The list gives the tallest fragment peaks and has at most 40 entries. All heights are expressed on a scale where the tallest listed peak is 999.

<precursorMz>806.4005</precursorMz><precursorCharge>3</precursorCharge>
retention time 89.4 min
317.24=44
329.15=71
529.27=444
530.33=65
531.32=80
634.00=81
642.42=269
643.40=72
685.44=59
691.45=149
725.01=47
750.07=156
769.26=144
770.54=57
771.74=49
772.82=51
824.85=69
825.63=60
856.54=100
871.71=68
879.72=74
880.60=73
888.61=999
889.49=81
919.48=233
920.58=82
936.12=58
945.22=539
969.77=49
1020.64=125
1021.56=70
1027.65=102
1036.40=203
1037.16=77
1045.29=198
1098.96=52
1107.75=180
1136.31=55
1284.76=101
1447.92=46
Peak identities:
m/z 317.24: y3
m/z 529.27: y5
m/z 642.42: y6
m/z 919.48: y8
m/z 1020.64: y9
m/z 824.85: y15^2+
m/z 1045.29: y19^2+
m/z 329.15: b4
m/z 769.26: b8
m/z 856.54: b9
m/z 1284.76: b13
m/z 750.07: b15^2+
m/z 888.61: b17^2+
m/z 945.22: b18^2+
m/z 1107.75: b21^2+
m/z 1136.31: b22^2+
m/z 634.00: b13-H2O^2+
m/z 936.12: b18-H2O^2+
m/z 530.33: y5 13C
m/z 643.40: y6 13C
m/z 920.58: y8 13C
m/z 1021.56: y9 13C
Peptide: AEGAPSQQSPTTELTNYLPDLGK
How sure: good
Next best: none in contention
Modifications: none
Formula: C104H165N27O39
Calculated mass: 2416.1758 Da
Precursor mass error: +1.6 ppm
Intensity explained: 75%
From protein: Protein p97 cilium adhesin (P97, Q601L9)
Species: Mesomycoplasma hyopneumoniae
Observed mass: 2416.180 Da

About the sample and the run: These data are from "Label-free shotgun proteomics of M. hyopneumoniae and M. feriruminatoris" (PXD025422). The study covers Mesomycoplasma hyopneumoniae 232 and Mycoplasma feriruminatoris. Recorded for this sample: strain: 232; material: cells; medium: Hayflick medium without glucose with 0.5% sodium pyruvate; time: 48 h growth. The sample was digested using trypsin. Acquisition details: instrument LTQ Orbitrap Velos, fragmentation CID. Fragments were measured at unit resolution, so match them within 0.5 m/z.